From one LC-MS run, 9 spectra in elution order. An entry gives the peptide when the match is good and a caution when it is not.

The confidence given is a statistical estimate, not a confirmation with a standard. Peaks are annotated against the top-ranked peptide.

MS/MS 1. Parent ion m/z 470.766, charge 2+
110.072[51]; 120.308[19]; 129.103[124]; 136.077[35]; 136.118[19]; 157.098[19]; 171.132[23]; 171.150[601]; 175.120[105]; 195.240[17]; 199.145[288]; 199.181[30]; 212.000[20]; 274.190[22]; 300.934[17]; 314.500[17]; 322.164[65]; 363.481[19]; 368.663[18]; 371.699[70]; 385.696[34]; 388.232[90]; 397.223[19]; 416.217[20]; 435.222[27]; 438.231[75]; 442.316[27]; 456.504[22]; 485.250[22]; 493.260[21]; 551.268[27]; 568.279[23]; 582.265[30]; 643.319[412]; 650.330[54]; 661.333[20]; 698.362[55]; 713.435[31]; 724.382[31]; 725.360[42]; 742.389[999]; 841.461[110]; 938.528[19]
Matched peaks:
- VG-28 internal, 129.103
- VG internal, 157.098
- a2, 171.150
- y1, 175.120
- b2, 199.145
- y2, 274.190
- y6(2+), 322.164
- y7(2+), 371.699
- y3, 388.232
- y4, 485.250
- y5-18, 568.279
- y6, 643.319
- y7-18, 724.382
- y7-17, 725.360
- y7, 742.389
- y8, 841.461
Potential peptides: {"VVVGTD(-18.01)NVR": 0.80, "VVVGT(-18.01)DNVR": 0.10}
Protein: UDP-glucose 6-dehydrogenase (C3Y92_12650, A0A4P6I2H5)
Position in protein: 171-179

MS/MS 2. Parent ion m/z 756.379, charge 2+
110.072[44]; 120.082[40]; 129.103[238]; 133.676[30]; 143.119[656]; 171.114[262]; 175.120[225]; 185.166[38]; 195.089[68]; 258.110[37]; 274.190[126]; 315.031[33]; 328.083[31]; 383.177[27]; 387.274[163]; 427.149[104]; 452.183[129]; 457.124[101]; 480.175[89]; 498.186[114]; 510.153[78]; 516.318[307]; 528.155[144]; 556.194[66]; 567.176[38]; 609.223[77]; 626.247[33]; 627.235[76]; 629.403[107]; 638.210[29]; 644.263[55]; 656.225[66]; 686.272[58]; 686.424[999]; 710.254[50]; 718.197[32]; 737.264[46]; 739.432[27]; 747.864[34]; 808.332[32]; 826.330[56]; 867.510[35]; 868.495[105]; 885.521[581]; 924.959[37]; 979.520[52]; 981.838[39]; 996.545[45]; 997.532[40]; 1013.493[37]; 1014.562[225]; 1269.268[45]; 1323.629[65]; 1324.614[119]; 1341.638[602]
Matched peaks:
- a2, 143.119
- b2, 171.114
- y1, 175.120
- EQ internal, 258.110
- y2, 274.190
- y3, 387.274
- VD(-18.01)DD internal, 427.149
- D(-18.01)DDE internal, 457.124
- b5-18, 480.175
- b5, 498.186
- y4, 516.318
- b6-18, 609.223
- b6, 627.235
- y5, 629.403
- y6, 686.424
- p-17(2+), 747.864
- b8, 826.330
- y8-18, 867.510
- y8-17, 868.495
- y8, 885.521
- y9-18, 996.545
- y9-17, 997.532
- y9, 1014.562
- y12-18, 1323.629
- y12-17, 1324.614
- y12, 1341.638
Potential peptides: {"AVD(-18.01)DDEQAGIEIVR": 0.30, "AVDD(-18.01)DEQAGIEIVR": 0.30, "AVDDD(-18.01)EQAGIEIVR": 0.30}
Protein: Chaperonin GroEL (groL, A0A4V0YRB5)
Position in protein: 431-444

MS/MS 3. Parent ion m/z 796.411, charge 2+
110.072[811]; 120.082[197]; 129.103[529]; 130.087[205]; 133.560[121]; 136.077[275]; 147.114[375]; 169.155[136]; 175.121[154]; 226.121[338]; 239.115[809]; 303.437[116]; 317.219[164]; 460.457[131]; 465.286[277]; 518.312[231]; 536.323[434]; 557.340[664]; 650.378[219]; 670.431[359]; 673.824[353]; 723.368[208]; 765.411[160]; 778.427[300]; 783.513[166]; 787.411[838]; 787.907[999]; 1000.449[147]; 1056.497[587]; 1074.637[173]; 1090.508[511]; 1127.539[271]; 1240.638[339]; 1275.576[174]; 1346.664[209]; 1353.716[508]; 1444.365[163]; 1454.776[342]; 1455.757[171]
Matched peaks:
- immonium H, 110.072
- y1-18, 129.103
- y1-17, 130.087
- immonium Y, 136.077
- y1, 147.114
- b2, 239.115
- y3, 317.219
- b4, 465.286
- b5-18, 518.312
- b5, 536.323
- b12(2+), 673.824
- b13(2+), 723.368
- b7-18, 778.427
- p-18(2+), 787.411
- p-17(2+), 787.907
- y9, 1056.497
- y10, 1127.539
- y11, 1240.638
- b12, 1346.664
- y12, 1353.716
- y13, 1454.776
Potential peptides: {"HTLLAPYNDLDAVK plus a sodium ion in place of a proton (+21.982 Da), site not determined": 0.90}
Protein: Glutamate-1-semialdehyde 2,1-aminomutase (hemL, A0A4P6HX69)
Position in protein: 175-188

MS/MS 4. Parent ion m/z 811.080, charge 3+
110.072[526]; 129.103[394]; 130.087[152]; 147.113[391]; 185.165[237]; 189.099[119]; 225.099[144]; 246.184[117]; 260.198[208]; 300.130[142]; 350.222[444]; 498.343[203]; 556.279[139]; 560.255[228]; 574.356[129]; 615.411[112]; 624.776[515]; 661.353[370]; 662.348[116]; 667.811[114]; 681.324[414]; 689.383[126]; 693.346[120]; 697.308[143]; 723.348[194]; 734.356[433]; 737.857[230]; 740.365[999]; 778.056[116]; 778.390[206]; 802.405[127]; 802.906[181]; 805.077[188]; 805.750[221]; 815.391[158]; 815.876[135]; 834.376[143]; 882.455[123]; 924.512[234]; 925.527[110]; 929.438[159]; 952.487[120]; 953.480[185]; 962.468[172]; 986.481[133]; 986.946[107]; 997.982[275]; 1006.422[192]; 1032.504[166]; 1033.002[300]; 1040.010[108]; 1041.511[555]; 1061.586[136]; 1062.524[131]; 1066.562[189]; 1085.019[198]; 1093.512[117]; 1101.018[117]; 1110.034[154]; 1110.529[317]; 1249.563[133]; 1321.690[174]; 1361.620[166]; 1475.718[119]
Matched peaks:
- immonium H, 110.072
- y1-18, 129.103
- y1-17, 130.087
- y1, 147.113
- a2, 185.165
- y2, 246.184
- b3, 350.222
- y10(2+), 556.279
- y5, 574.356
- y6, 689.383
- y21(3+), 740.365
- y22(3+), 778.056
- y22(3+)+i, 778.390
- p-18(3+), 805.077
- b16(2+), 815.391
- b18(2+), 929.438
- y18-18(2+), 953.480
- y18(2+), 962.468
- y19(2+), 997.982
- y20-18(2+), 1032.504
- y20-17(2+), 1033.002
- y20(2+), 1041.511
- b21-17(2+), 1085.019
- b21(2+), 1093.512
- y21-18(2+), 1101.018
- y21(2+), 1110.034
- y21(2+)+i, 1110.529
Potential peptides: {"VLHSAVANAEQISGVDIDNLTVK + a calcium ion in place of two protons (+37.947 Da) (site open)": 0.40, "another sequence or form": 0.60}

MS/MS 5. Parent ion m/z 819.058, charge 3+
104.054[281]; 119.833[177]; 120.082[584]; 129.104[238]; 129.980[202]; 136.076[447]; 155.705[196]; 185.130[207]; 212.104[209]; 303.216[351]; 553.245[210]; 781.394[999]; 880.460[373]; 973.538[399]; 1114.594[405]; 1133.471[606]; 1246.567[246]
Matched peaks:
- immonium M, 104.054
- immonium F, 120.082
- immonium Y, 136.076
- LA internal, 185.130
- y2, 303.216
- y6, 781.394
- y7, 880.460
- b9, 1133.471
- b10, 1246.567
Potential peptides: {"FSERDGMYFLAEQVAEYDKR isolated at M+1": 0.90}
Cleavages seen: 5 of 19
Protein: DNA methylase (C3Y92_05970, A0A4V0YQM4)
Position in protein: 724-743

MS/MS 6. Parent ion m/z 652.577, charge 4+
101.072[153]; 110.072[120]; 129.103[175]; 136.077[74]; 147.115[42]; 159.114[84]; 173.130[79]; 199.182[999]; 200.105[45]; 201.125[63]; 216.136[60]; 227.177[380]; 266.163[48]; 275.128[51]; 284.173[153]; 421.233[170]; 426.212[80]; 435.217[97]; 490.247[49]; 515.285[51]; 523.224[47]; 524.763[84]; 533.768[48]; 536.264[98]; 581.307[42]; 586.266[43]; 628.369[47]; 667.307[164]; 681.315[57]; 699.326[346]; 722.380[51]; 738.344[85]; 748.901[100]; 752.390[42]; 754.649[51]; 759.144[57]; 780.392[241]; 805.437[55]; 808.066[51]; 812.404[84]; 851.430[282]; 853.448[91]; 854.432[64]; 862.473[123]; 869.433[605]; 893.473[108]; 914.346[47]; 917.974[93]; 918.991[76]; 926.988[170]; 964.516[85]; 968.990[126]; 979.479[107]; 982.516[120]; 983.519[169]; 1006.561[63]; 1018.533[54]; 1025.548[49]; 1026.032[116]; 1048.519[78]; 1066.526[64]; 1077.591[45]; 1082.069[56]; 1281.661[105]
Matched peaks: none
Potential peptides: no reliable match

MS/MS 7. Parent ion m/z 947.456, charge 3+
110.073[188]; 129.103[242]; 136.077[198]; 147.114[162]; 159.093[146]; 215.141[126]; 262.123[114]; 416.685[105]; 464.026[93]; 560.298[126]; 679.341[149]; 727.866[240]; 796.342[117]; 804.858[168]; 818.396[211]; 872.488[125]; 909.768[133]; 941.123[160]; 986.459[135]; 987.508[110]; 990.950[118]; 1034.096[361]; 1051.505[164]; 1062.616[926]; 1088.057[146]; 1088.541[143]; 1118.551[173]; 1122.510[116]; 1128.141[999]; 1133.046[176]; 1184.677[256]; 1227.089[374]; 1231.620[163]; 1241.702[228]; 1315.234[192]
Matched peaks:
- immonium H, 110.073
- immonium Y, 136.077
- immonium W, 159.093
- b3, 262.123
- y4, 560.298
- b14-17(2+), 796.342
- b14(2+), 804.858
- p-18(3+), 941.123
- y17(2+), 986.459
- y8, 987.508
- b17(2+), 990.950
- y9, 1118.551
- y10, 1231.620
Potential peptides: {"FGGWKYEVGNMDHSIMQGIEWAQR isolated at M+1": 0.90}
Cleavages seen: 7 of 23
Protein: Amine oxidase (C3Y92_04420, A0A4P6HIY4)
Position in protein: 424-447

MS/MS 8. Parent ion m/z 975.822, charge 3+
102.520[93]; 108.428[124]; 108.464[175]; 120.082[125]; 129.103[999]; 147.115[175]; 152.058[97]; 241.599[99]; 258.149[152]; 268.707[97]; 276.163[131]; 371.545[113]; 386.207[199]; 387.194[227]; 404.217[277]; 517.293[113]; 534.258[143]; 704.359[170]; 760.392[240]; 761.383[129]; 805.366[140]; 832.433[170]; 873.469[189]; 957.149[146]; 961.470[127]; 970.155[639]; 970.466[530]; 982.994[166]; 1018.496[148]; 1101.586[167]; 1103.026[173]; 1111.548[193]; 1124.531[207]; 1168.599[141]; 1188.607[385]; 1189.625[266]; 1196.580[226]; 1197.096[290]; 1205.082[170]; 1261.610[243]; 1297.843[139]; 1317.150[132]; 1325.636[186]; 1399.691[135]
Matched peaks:
- immonium F, 120.082
- y1-18, 129.103
- y1, 147.115
- y2-18, 258.149
- y3-18, 386.207
- y3-17, 387.194
- y3, 404.217
- y4, 517.293
- b4, 534.258
- b6, 704.359
- y6, 760.392
- b13(2+), 805.366
- b7, 832.433
- y7, 873.469
- b8, 961.470
- p-17(3+), 970.155
- y16(2+), 982.994
- y9, 1101.586
- y18-17(2+), 1103.026
- y18(2+), 1111.548
- b9, 1124.531
- y10, 1188.607
- y20(2+), 1196.580
- b20(2+), 1205.082
- b21(2+), 1261.610
- b22-17(2+), 1317.150
- b22(2+), 1325.636
Potential peptides: {"KFEEGLQEYFH(+15.99)NAKSDILNEIQEK": 0.70, "another sequence or form": 0.30}

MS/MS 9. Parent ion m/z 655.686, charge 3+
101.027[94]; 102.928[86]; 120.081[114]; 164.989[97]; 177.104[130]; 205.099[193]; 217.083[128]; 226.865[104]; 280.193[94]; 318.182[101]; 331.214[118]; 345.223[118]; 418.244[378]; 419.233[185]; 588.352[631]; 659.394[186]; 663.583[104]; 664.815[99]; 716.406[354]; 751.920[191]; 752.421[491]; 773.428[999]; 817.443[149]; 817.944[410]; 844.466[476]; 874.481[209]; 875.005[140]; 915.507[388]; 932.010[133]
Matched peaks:
- immonium F, 120.081
- a2, 177.104
- b2, 205.099
- b3, 318.182
- y3, 331.214
- y4, 418.244
- b4, 419.233
- y6, 588.352
- y7, 659.394
- y8, 716.406
- y9, 773.428
- y10, 844.466
- y11, 915.507
Potential peptides: {"GFLTMIADSLAAGGAGLSVGR isolated at M+1": 0.99}
Cleavages seen: 11 of 20
Protein: 2-amino-3,7-dideoxy-D-threo-hept-6-ulosonate synthase (C3Y92_08785, A0A4P6HK84)
Position in protein: 211-231

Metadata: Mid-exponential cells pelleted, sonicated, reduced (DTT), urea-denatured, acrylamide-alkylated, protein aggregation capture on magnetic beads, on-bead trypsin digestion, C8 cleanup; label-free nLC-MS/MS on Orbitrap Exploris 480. Conditions of this sample: material: cells; genotype: wild type; treatment: electron donor: ethanol; dose: 20 mM; medium: sulfate basal medium with cobalt and vitamin B12; time: mid-exponential phase. The proteins had been digested by trypsin. The instrument was Orbitrap Exploris 480, and the fragmentation method was HCD.